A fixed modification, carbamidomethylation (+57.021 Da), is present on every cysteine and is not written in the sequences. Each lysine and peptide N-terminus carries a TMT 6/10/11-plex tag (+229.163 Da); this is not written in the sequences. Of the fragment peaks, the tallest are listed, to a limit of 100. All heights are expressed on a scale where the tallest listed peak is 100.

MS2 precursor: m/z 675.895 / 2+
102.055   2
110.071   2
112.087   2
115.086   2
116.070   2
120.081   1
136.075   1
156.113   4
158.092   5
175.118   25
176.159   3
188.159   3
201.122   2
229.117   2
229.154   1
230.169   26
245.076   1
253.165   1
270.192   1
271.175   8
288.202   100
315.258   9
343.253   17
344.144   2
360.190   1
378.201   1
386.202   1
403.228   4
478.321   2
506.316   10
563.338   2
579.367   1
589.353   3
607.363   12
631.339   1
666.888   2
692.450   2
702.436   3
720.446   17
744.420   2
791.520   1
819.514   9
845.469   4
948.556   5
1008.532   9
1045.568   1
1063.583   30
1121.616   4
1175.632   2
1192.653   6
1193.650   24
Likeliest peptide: LYTLVEDLR [99%]
PTMs: only the fixed ones; Molecular formula: C59[13C]4H104N13[15N]O18; Monoisotopic mass: 1349.7758 Da; Explained intensity: 85%; Bonds covered: 8 of 8; Measured neutral mass: 1349.775 Da; Residues whose order the peaks leave open: none
Identified fragments: y(1) at 175.118 | y(2) at 288.202 | y(3) at 403.228 | y(5) at 631.339 | y(6) at 744.420 | y(7) at 845.469 | y(8) at 1008.532 | b(1) at 343.253 | b(2) at 506.316 | b(3) at 607.363 | b(4) at 720.446 | b(5) at 819.514 | b(6) at 948.556 | b(7) at 1063.583 | y(1)-NH3 at 158.092 | y(2)-H2O at 270.192 | y(2)-NH3 at 271.175 | y(3)-NH3 at 386.202 | b(3)-H2O at 589.353 | b(4)-H2O at 702.436 | b(7)-H2O at 1045.568 | a(1) at 315.258 | a(2) at 478.321 | a(3) at 579.367 | a(4) at 692.450 | a(5) at 791.520 | precursor-H2O++ at 666.888 | internal VE-CO at 201.122 | internal VE at 229.117 | internal ED at 245.076 | internal VED at 344.144 | internal YTL-H2O at 360.190 | internal YTL at 378.201 | imm. E at 102.055 | imm. R-NH3 at 112.087 | imm. Y at 136.075 | whole tag at 230.169

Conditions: Species sampled: Nematostella vectensis. The study defines the extracellular matrix proteome (matrisome) of the sea anemone Nematostella vectensis and how it changes across life stages. Decellularized mesoglea from planula larvae (3 dpf), primary polyps (10 dpf) and adults was analysed in biological triplicates by TMT9plex quantitative proteomics with high pH fractionation. The sample: material: decellularized mesoglea (extracellular matrix). Protease used: trypsin. Instrument: Q Exactive.